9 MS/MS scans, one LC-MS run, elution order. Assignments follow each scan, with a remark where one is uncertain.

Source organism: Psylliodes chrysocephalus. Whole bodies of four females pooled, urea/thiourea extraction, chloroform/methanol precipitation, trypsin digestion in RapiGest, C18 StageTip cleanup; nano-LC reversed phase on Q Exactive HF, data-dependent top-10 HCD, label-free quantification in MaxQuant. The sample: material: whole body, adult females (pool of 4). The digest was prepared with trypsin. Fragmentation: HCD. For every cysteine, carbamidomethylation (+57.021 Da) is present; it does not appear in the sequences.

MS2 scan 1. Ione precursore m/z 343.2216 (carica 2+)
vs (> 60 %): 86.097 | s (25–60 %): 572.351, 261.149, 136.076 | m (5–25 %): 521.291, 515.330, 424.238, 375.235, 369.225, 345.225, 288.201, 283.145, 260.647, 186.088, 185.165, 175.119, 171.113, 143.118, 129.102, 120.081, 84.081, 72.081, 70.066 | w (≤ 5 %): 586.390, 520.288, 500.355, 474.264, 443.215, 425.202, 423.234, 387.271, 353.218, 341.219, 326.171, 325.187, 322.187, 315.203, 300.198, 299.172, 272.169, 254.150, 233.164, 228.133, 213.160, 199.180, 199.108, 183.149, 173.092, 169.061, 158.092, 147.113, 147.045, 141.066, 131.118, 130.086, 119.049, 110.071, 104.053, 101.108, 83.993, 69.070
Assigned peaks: 72.08: Imm-V | 86.10: Imm-L/I | 143.12: a2 | 158.09: y1-NH3 | 171.11: b2 | 175.12: y1 | 185.17: internal VL-CO | 213.16: internal VL | 228.13: internal GAV | 341.22: b4 | 345.23: y3 | 515.33: y5 | 572.35: y6
Proposed peptide: LGAVLGR
Certainty: 65%
Other contenders: something unlisted (35%)

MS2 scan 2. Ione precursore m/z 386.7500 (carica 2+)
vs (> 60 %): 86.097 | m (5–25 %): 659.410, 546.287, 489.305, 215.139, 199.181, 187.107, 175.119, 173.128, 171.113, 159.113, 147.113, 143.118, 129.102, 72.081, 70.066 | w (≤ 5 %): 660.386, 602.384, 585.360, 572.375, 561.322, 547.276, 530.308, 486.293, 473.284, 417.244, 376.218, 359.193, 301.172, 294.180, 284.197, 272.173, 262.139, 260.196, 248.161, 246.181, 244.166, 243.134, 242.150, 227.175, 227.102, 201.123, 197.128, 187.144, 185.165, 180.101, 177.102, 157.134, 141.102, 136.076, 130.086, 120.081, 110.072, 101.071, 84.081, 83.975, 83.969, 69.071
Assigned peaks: 84.08: Imm-K-NH3 | 86.10: Imm-L/I | 101.07: Imm-Q | 129.10: y1-H2O | 130.09: y1-NH3 | 143.12: a2 | 147.11: y1 | 171.11: b2 | 199.18: internal IL-CO | 227.18: internal IL | 242.15: internal LQ | 248.16: y2 | 284.20: b3 | 359.19: y3-NH3 | 376.22: y3 | 489.31: y4 | 585.36: y5-NH3 | 602.38: y5 | 659.41: y6
Proposed peptide: LGILQTK
Certainty: 99%
Other contenders: none found
Calculated monoisotopic mass: 771.4854 Da
Mass error: +0.0 ppm
Intensity explained: 58%
Protein match: Cytochrome P450 (PSYICH_LOCUS15436, A0A9P0DF42)
Species: Psylliodes chrysocephalus

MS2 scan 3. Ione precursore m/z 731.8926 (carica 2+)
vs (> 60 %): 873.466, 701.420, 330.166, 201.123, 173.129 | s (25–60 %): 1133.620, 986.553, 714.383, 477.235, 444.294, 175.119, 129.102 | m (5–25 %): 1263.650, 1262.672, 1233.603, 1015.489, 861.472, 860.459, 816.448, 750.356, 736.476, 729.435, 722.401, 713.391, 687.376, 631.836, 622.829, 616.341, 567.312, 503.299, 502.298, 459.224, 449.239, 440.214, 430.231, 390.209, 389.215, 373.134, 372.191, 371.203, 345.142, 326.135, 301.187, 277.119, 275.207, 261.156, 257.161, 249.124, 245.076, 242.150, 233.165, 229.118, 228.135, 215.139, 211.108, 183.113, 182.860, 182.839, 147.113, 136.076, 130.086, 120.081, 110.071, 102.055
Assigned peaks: 102.06: Imm-E | 120.08: Imm-F | 129.10: y1-H2O | 130.09: y1-NH3 | 147.11: y1 | 173.13: a2 | 183.11: b2-H2O | 201.12: b2 | 249.12: internal EF-CO | 275.21: y2 | 277.12: internal EF | 330.17: b3 | 449.24: a4 | 459.22: b4-H2O | 477.24: b4 | 567.31: y10++ | 622.83: y11-H2O++ | 631.84: y11++ | 701.42: y6 | 816.45: y7 | 873.47: y8 | 986.55: y9 | 1133.62: y10 | 1262.67: y11
Proposed peptide: SLEFLGDPETVKK
Certainty: 99%
Other contenders: none found
Calculated monoisotopic mass: 1461.7715 Da
Mass error: -0.6 ppm
Intensity explained: 56%
Protein match: Phosphoglycerate mutase (PSYICH_LOCUS4495, A0A9P0CMQ4)
Species: Psylliodes chrysocephalus

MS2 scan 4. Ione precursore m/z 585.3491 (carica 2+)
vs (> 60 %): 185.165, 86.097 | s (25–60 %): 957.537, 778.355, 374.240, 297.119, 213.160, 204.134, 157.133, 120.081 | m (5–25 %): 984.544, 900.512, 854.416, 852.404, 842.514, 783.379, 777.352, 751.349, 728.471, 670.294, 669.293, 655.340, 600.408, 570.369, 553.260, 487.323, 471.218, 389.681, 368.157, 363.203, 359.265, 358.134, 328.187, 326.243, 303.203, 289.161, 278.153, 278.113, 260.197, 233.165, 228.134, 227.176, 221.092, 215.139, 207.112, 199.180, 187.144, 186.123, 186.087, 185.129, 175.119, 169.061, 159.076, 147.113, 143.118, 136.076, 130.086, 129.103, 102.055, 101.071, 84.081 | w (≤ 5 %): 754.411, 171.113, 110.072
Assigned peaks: 84.08: Imm-K-NH3 | 86.10: Imm-L/I | 101.07: Imm-Q | 129.10: y1-H2O | 130.09: y1-NH3 | 143.12: internal AV-CO | 147.11: y1 | 157.13: internal IA-CO | 171.11: internal AV | 185.13: internal IA | 185.17: a2 | 186.12: y2-H2O | 199.18: internal II-CO | 204.13: y2 | 213.16: b2 | 227.18: internal II | 228.13: internal AVG | 303.20: y3 | 328.19: b3 | 358.13: internal DNQ | 374.24: y4 | 471.22: internal DNQI | 487.32: y5 | 553.26: b5-NH3 | 600.41: y6 | 728.47: y7 | 842.51: y8 | 957.54: y9
Proposed peptide: LVDNQIIAVGK
Certainty: 99%
Other contenders: none found
Calculated monoisotopic mass: 1168.6816 Da
Mass error: +1.8 ppm
Intensity explained: 57%
Protein match: Strictosidine synthase conserved region domain-containing protein (PSYICH_LOCUS11366, A0A9P0D256)
Species: Psylliodes chrysocephalus

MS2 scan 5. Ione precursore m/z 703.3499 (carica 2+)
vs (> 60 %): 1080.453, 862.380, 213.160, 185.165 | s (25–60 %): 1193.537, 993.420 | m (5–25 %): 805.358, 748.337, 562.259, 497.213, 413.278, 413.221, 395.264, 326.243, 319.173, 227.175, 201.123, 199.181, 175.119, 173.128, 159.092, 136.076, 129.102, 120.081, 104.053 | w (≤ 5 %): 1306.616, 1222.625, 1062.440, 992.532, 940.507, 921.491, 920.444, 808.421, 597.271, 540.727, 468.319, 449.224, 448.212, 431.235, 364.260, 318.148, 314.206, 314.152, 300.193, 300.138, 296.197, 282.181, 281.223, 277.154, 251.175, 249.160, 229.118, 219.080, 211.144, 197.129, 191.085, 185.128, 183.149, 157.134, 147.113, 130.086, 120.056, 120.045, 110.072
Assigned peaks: 104.05: Imm-M | 159.09: Imm-W | 173.13: internal IS-CO | 175.12: y1 | 185.17: a2 | 191.09: internal SM-CO | 199.18: internal LI-CO | 201.12: internal IS | 213.16: b2 | 219.08: internal SM | 227.18: internal LI | 296.20: internal LIS-H2O | 314.21: internal LIS | 319.17: y3 | 326.24: b3 | 395.26: b4-H2O | 413.28: b4 | 448.21: y4 | 497.21: y9++ | 540.73: y10++ | 562.26: y5 | 597.27: y11++ | 748.34: y6 | 805.36: y7 | 862.38: y8 | 993.42: y9 | 1062.44: y10-H2O | 1080.45: y10 | 1193.54: y11 | 1306.62: y12
Proposed peptide: VLISMGGWNEGSR
Certainty: 99%
Other contenders: none found
Calculated monoisotopic mass: 1404.6820 Da
Mass error: +2.3 ppm
Intensity explained: 83%
Protein match: Chitinase II/V-like catalytic domain-containing protein (PSYICH_LOCUS5929, A0A9P0GBD7)
Species: Psylliodes chrysocephalus

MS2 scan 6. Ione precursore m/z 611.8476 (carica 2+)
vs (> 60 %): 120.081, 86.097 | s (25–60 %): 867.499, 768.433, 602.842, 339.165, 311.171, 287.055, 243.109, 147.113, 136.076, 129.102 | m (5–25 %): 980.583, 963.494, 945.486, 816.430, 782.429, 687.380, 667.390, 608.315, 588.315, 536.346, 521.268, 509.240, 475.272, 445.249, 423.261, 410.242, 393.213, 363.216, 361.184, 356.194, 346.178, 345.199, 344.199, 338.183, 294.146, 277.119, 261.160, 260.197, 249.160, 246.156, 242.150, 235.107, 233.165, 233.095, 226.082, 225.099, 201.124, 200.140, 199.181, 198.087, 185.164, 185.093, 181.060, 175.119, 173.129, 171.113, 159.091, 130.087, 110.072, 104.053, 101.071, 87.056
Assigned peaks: 86.10: Imm-L/I | 87.06: Imm-N | 101.07: a1 | 104.05: Imm-M | 129.10: y1-H2O | 130.09: y1-NH3 | 136.08: Imm-Y | 147.11: y1 | 173.13: internal VT-CO | 201.12: internal VT | 225.10: b2-H2O | 226.08: b2-NH3 | 233.10: internal TM | 243.11: b2 | 260.20: y2 | 338.18: b3-H2O | 339.17: b3-NH3 | 346.18: internal TML | 356.19: b3 | 423.26: y3 | 445.25: internal IVTM | 509.24: internal TMLY | 536.35: y4 | 602.84: p-H2O++ | 667.39: y5 | 768.43: y6 | 782.43: b7-H2O | 867.50: y7 | 945.49: b8-H2O | 963.49: b8 | 980.58: y8
Proposed peptide: QNIVTMLYIK
Certainty: 99%
Other contenders: none found
Calculated monoisotopic mass: 1221.6791 Da
Mass error: +1.2 ppm
Intensity explained: 62%
Protein match: Ancient conserved domain protein 2 (PSYICH_LOCUS13405, A0A9P0DAV9)
Species: Psylliodes chrysocephalus

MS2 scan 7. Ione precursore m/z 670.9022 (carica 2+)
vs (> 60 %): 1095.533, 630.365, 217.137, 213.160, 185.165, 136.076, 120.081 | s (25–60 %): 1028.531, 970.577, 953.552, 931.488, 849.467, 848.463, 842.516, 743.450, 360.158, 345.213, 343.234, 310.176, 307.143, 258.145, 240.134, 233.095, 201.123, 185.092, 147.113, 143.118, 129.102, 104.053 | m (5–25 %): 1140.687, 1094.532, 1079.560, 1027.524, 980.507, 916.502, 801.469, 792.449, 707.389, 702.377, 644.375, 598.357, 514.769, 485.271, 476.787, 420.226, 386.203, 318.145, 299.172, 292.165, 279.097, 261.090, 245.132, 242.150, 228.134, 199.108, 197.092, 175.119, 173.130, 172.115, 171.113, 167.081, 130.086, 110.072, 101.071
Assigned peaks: 101.07: Imm-Q | 129.10: y1-H2O | 130.09: y1-NH3 | 147.11: y1 | 173.13: a2 | 201.12: b2 | 240.13: b3-H2O | 258.15: b3 | 299.17: internal GIQ | 307.14: y2 | 386.20: internal SGIQ | 420.23: y3 | 598.36: b6 | 630.37: y5 | 743.45: y6 | 842.52: y7 | 953.55: y8-NH3 | 970.58: y8 | 1140.69: y10
Proposed peptide: ISGIQVLPLICK
Certainty: 99%
Other contenders: none found
Calculated monoisotopic mass: 1339.7897 Da
Mass error: +0.1 ppm
Intensity explained: 32%
Protein match: Apoptosis inhibitor 5 (PSYICH_LOCUS1230, A0A9P0CBN5)
Species: Psylliodes chrysocephalus
Looks chimeric with: MLDMGFEVQIR/2 at m/z 669.83, with 175.12: y1 | 245.13: b2 | 360.16: b3 | 644.38: y5 | 848.46: y7 | 1094.53: y9

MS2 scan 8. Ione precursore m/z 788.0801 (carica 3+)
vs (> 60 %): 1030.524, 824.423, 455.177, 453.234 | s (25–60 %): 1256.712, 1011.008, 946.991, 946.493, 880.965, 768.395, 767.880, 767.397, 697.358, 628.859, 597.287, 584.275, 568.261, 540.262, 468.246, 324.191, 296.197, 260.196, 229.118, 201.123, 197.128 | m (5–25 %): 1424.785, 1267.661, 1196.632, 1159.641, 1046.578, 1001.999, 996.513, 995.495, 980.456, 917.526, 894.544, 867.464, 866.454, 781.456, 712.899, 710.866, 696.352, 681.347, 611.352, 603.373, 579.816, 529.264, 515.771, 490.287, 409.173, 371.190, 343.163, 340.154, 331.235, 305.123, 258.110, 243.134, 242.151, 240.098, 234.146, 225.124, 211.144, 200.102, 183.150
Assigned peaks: 197.13: a2 | 225.12: b2 | 260.20: y2 | 340.15: b3 | 371.19: internal LEQ | 455.18: b4 | 468.25: internal LEQP | 490.29: y4 | 568.26: b5 | 603.37: y5 | 628.86: y11++ | 681.35: b6 | 712.90: y13++ | 917.53: y8 | 1046.58: y9 | 1159.64: y10 | 1256.71: y11 | 1424.79: y13
Proposed peptide: [Gln->pyro-Glu]-QIDDILEQPAPLEQSVLTEIK
Certainty: 90%
Other contenders: QLVEMLLNDFKPDEVCVALK with an M+1 precursor (5%)
Different peptides fit this precursor.
Calculated monoisotopic mass: 2361.2315 Da
Mass error: -5.5 ppm
Intensity explained: 27%
Protein match: Resistance to inhibitors of cholinesterase protein 3 N-terminal domain-containing protein (PSYICH_LOCUS11510, A0A9P0D4I6)
Species: Psylliodes chrysocephalus

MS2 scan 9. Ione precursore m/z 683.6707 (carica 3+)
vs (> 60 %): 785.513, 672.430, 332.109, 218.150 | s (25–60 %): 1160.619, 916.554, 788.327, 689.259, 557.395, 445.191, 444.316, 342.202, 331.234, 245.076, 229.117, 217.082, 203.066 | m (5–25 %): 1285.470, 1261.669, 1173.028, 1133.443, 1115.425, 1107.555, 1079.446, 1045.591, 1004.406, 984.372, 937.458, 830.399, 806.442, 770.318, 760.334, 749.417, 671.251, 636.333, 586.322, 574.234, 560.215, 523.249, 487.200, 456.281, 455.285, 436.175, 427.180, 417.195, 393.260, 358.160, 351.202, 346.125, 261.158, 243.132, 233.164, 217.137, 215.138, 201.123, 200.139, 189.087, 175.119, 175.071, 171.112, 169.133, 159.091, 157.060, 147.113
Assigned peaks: 147.11: y1 | 175.07: a2 | 189.09: internal TD-CO | 200.14: y2-H2O | 201.12: y2-NH3 | 203.07: b2 | 215.14: internal EI-CO | 217.08: internal TD | 218.15: y2 | 229.12: internal LD | 243.13: internal EI | 245.08: internal DE | 331.23: y3 | 332.11: b3 | 342.20: internal LDI | 346.13: internal TDE | 358.16: internal DEI | 393.26: y7++ | 417.20: a4 | 427.18: b4-H2O | 444.32: y4 | 445.19: b4 | 455.29: internal LDIL | 487.20: internal DEIE | 557.40: y5 | 574.23: b5 | 671.25: b6-H2O | 672.43: y6 | 689.26: b6 | 760.33: a7 | 770.32: b7-H2O | 785.51: y7 | 788.33: b7 | 916.55: y8 | 1004.41: b9 | 1045.59: y9 | 1115.43: b10-H2O | 1133.44: b10 | 1160.62: y10 | 1261.67: y11
Proposed peptide: SDEIEDVTDEMLDILIAK
Certainty: 99%
Other contenders: none found
Calculated monoisotopic mass: 2047.9871 Da
Mass error: +1.5 ppm
Intensity explained: 83%
Protein match: Thioredoxin domain-containing protein (PSYICH_LOCUS13822, A0A9P0DBS1)
Species: Psylliodes chrysocephalus